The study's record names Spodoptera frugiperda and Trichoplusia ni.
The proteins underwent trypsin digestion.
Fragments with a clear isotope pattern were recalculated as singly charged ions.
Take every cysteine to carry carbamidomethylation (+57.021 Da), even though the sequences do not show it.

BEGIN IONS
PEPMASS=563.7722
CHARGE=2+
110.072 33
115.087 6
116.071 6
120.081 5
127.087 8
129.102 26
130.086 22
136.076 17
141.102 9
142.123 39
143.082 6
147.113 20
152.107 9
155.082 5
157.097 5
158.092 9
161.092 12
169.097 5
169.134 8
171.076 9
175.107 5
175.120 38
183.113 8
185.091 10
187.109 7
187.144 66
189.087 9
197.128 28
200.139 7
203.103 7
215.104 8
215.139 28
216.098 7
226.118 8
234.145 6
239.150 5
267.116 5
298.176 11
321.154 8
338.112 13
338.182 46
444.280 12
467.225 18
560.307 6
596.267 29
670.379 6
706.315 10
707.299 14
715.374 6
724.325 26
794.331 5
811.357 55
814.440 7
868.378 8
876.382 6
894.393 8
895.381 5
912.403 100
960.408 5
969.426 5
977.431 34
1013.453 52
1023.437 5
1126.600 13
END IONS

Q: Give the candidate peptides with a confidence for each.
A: ITTSQEEYR (prob. 0.99)

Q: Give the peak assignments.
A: 136.08 = imm. Y, 158.09 = y1-NH3, 161.09 = int(TS-CO), 171.08 = int(TS-H2O), 175.11 = int(TT-CO), 175.12 = y1, 185.09 = int(TT-H2O), 187.14 = a2, 189.09 = int(TS), 197.13 = b2-H2O, 203.10 = int(TT), 215.14 = b2, 216.10 = int(SQ), 298.18 = b3-H2O, 321.15 = y2-NH3, 338.18 = y2, 467.23 = y3, 596.27 = y4, 706.32 = y5-H2O, 707.30 = y5-NH3, 724.33 = y5, 794.33 = y6-NH3, 811.36 = y6, 894.39 = y7-H2O, 895.38 = y7-NH3, 912.40 = y7, 1013.45 = y8

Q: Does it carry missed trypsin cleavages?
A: No.

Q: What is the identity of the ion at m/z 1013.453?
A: m/z 1013.453: y8, the last 8 residues (TTSQEEYR), charge 1+.